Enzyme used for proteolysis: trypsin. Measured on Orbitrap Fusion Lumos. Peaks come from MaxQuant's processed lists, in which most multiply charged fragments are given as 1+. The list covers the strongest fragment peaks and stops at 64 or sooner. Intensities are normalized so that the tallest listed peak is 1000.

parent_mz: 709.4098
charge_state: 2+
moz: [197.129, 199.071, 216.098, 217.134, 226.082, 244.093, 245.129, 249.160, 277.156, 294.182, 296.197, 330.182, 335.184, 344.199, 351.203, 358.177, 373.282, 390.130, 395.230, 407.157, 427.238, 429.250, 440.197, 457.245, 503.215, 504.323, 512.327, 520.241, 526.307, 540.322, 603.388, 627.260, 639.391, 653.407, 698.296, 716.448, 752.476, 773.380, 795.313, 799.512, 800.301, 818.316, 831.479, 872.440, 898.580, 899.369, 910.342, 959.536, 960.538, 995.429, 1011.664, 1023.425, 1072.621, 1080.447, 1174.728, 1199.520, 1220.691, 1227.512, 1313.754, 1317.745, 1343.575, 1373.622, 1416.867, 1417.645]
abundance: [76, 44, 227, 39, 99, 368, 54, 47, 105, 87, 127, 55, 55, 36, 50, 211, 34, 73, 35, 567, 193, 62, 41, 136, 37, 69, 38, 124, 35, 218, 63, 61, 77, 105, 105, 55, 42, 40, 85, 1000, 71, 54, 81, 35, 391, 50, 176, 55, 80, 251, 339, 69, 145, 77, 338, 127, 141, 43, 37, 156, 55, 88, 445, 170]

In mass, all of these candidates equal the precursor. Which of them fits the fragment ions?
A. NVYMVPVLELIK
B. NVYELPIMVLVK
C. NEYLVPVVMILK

Select C (NEYLVPVVMILK).

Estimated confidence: confident
Ions assigned: 197.129 (internal VP) | 216.098 (a2) | 226.082 (b2-H2O) | 244.093 (b2) | 249.160 (internal YL-CO) | 277.156 (internal YL) | 296.197 (internal VPV) | 330.182 (internal VVM) | 344.199 (internal VMI) | 373.282 (y3) | 390.130 (b3-NH3) | 407.157 (b3) | 427.238 (internal PVVM) | 503.215 (b4-NH3) | 504.323 (y4) | 520.241 (b4) | 540.322 (internal PVVMI) | 603.388 (y5) | 653.407 (internal PVVMIL) | 799.512 (y7) | 898.580 (y8) | 1011.664 (y9) | 1174.728 (y10)